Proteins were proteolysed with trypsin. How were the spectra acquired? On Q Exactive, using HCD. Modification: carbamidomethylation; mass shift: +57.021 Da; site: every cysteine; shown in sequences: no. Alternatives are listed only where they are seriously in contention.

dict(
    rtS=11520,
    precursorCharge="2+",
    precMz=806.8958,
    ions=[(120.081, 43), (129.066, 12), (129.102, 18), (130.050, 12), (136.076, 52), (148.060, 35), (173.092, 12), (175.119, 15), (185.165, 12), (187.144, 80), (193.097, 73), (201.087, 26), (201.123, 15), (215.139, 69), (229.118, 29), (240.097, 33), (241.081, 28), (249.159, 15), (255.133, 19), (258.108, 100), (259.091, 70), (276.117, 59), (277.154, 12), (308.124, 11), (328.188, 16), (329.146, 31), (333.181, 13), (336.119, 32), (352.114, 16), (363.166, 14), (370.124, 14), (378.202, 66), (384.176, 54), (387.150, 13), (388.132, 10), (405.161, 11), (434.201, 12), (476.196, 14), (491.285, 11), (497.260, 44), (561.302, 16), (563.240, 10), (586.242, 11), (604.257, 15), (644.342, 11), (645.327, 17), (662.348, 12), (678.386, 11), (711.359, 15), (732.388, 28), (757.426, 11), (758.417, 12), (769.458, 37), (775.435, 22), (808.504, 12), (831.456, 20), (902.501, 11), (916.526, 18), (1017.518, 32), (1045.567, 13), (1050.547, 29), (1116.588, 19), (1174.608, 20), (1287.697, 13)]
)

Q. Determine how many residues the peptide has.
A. Length: 14 residues.

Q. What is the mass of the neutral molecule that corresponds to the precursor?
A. 1611.777 Da. Working: subtract the proton mass 1.00728 from the m/z, then multiply by 2.

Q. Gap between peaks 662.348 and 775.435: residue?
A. Gap: 113.087 | Match: leucine or isoleucine (L/I) | Residue mass: 113.084

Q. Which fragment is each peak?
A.
ion	m/z
F immonium	120.081
y1-18	130.050
Y immonium	136.076
y1	148.060
internal AE-28	173.092
a2	187.144
internal AE	201.087
internal LS	201.123
b2	215.139
internal IY-28	249.159
y2-18	258.108
y2-17	259.091
y2	276.117
internal IY	277.154
internal QAE	329.146
internal SFQ	363.166
b3	378.202
y3-18	387.150
y3-17	388.132
y3	405.161
internal SFQA	434.201
y4	476.196
b4	491.285
y5-18	586.242
y5	604.257
b6-18	644.342
b6-17	645.327
b6	662.348
b7-18	757.426
b7	775.435

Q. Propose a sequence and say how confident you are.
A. {"TIYIGNLSFQAEQE": 0.99}

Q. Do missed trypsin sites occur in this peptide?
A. The peptide contains none.

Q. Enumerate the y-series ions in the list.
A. y1, y2, y3, y4 and y5.

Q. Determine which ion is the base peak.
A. m/z 258.108 is y2-18: the last 2 residues (QE), charge 1+ after loss of water.